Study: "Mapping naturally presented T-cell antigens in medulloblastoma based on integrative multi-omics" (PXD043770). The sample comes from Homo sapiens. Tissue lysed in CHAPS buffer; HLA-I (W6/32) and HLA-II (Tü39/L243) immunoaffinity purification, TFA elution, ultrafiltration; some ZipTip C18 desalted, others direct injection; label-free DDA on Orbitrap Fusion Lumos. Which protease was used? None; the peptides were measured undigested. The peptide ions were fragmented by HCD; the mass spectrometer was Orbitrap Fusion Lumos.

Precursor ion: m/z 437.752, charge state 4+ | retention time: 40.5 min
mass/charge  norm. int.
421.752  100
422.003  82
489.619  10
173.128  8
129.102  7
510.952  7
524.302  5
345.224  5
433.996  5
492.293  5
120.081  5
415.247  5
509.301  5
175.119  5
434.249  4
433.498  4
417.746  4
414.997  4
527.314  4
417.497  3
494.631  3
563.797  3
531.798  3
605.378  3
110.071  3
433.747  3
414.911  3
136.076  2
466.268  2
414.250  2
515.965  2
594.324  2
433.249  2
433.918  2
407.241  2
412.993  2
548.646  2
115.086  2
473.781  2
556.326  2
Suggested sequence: SLRM[Oxidation]ARANARLFGIR [0.90]
Elemental formula: C74H130N28O19S; Calculated monoisotopic mass: 1746.9788 Da; Explained intensity: 74%; Backbone bonds with an ion: 6 of 14; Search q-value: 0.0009; From protein: Large ribosomal subunit protein eL13 (RPL13, P26373); Protein's organism: Homo sapiens; Precursor neutral mass: 1746.979 Da; Residues whose order the peaks leave open: S1-R6, N8-R10, G13-I14
Fragment ions: 120.081 = imm F, 173.128 = a2, 175.119 = y1, 345.224 = y3, 421.752 = parent-64^4+, 422.003 = parent-64^4+ 13C, 433.249 = parent-18^4+, 433.498 = parent-17^4+, 433.747 = parent-17^4+ 13C, 433.996 = parent-17^4+ 13C2, 434.249 = parent-17^4+ 13C3, 473.781 = y8^2+, 492.293 = y4, 509.301 = y9^2+, 563.797 = b10-17^2+, 605.378 = y5